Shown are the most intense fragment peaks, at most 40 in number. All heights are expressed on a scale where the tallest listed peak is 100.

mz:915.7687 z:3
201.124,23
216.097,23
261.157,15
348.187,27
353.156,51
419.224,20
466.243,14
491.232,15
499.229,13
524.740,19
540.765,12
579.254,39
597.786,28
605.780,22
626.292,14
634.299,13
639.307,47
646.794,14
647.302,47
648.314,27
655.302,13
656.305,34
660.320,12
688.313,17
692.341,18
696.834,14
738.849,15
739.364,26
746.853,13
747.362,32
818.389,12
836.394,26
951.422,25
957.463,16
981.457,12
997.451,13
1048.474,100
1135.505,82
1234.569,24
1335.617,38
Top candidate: no peptide assigned
Observed mass: 2744.284 Da

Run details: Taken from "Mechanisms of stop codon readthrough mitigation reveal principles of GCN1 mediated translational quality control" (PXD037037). Organisms in this study: Caenorhabditis elegans and Homo sapiens. The sample was digested using trypsin. Fragmentation was carried out by HCD, with Q Exactive HF as the instrument.